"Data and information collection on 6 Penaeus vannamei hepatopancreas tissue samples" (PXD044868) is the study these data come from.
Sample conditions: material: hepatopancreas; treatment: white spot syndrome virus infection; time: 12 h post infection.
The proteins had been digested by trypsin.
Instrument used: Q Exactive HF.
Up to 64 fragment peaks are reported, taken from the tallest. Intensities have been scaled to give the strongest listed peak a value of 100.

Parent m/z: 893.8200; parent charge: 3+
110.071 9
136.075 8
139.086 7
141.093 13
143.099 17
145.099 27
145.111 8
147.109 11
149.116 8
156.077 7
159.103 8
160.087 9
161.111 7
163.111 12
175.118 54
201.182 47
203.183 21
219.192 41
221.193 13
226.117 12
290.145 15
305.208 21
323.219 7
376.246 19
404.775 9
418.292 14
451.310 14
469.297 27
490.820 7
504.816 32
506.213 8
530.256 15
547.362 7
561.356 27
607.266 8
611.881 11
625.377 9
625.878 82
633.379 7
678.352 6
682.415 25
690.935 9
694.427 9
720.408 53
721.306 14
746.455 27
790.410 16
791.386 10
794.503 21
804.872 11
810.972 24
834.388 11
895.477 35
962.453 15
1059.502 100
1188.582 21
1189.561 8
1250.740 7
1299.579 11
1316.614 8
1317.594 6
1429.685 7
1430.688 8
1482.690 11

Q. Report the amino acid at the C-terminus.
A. Arginine, i.e. R.

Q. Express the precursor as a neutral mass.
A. Evaluating 3 × (m/z − 1.00728) gives 2678.438 Da.

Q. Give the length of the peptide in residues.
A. Length: 19 residues.

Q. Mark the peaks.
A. 175.118 y1+ +R, 290.145 y2+ +D, 506.213 y4+ +SE, 607.266 y5+ +T, 721.306 y6+ +N, 834.388 y7+ +L, 962.453 y9+ +GA, 1059.502 y10+ +P, 530.256 y10++, 1316.614 y12+ +QE, 1429.685 y13+ +L, 376.246 b1+ +[iTRAQ8plex]-A, 404.775 b2++ +K[iTRAQ8plex], 469.297 b3++ +E, 504.816 b4++ +A, 561.356 b5++ +L, 1250.740 b6+ +E, 625.878 b6++, 682.415 b7++ +L, 746.455 b8++ +Q, 810.972 b9++ +E, 1299.579 y12-NH3+, 226.117 internal-PGA, 1430.688 y13+ M+1

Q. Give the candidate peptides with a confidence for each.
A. [iTRAQ8plex]-AK[iTRAQ8plex]EALELQEPGALNTSEDR
Confidence: 99%